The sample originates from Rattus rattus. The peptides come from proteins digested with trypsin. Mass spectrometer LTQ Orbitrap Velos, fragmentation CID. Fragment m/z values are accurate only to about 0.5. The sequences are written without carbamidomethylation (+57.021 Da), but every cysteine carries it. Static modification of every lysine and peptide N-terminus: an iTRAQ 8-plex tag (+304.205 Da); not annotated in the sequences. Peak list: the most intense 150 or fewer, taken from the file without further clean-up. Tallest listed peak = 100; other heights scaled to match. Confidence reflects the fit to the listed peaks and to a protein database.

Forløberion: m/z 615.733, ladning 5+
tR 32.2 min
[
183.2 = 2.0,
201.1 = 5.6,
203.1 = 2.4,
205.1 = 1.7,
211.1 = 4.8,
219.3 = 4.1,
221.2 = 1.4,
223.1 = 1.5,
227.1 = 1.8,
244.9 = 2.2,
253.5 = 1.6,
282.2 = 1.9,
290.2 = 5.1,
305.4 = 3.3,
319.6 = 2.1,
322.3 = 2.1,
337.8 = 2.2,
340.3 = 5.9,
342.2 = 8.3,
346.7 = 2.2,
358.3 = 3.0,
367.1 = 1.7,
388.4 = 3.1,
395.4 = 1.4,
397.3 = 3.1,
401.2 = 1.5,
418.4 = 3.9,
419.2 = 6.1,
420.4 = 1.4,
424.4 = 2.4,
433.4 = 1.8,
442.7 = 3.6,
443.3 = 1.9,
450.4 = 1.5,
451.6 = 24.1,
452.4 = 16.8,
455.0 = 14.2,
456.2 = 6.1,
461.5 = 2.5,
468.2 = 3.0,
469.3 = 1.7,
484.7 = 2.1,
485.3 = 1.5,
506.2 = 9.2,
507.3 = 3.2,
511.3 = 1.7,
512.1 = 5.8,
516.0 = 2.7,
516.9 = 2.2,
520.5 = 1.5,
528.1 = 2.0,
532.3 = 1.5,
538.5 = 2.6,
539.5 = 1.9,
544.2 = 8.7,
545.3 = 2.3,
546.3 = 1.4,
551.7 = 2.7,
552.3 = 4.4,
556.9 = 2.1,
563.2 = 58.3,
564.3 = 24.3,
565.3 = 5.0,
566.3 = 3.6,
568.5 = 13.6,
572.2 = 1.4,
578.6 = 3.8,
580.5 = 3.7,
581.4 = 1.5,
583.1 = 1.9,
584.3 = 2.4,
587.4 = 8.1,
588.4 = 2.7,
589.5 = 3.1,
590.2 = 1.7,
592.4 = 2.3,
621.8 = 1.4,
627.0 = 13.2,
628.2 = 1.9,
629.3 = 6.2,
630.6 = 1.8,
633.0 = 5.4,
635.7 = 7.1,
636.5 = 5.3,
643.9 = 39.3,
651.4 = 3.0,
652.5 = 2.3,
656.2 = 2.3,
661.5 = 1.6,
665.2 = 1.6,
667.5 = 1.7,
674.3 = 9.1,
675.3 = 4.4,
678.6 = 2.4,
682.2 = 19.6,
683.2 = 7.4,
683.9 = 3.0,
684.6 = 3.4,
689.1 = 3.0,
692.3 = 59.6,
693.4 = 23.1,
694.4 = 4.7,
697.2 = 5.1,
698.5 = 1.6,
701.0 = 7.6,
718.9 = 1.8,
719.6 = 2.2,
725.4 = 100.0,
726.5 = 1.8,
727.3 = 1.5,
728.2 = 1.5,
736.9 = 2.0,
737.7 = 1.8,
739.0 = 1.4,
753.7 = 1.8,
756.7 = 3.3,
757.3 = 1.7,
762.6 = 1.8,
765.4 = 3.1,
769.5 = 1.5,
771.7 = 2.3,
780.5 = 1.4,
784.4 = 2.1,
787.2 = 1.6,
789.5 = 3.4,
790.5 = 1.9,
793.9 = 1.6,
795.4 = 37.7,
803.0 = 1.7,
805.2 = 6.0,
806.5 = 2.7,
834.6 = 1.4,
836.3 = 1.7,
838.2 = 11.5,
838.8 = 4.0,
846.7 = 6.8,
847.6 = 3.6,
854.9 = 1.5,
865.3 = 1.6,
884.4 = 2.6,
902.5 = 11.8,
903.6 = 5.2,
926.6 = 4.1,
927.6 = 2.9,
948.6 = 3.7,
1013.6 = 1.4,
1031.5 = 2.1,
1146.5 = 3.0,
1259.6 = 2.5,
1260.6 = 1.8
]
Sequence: QIRHESGASIKIDEPLEGSEDR (99%)
PTMs: only the fixed ones
Elemental formula: C116[13C]14H216N38[15N]2O45
Calculated monoisotopic mass: 3073.6254 Da
Share of listed intensity explained: 54%
Bonds covered: 10 of 21
Residues whose order the peaks leave open: Q1-K11, D21-R22
Fragment ions:
m/z 290.2: y2
m/z 419.2: y3
m/z 420.4: y3 13C
m/z 451.6: y8(2+)
m/z 506.2: y4
m/z 507.3: y4 13C
m/z 563.2: y5
m/z 564.3: y5 13C
m/z 627.0: b9-18(2+)
m/z 643.9: b12(3+)
m/z 674.3: y6-18 or y16(3+)
m/z 682.2: b13(3+)
m/z 692.3: y6
m/z 693.4: y6 13C
m/z 725.4: b14(3+)
m/z 795.4: b16(3+)
m/z 805.2: y7
m/z 884.4: y8-18
m/z 902.5: y8
m/z 903.6: y8 13C
m/z 1031.5: y9
m/z 1146.5: y10
m/z 1259.6: y11
m/z 1260.6: y11 13C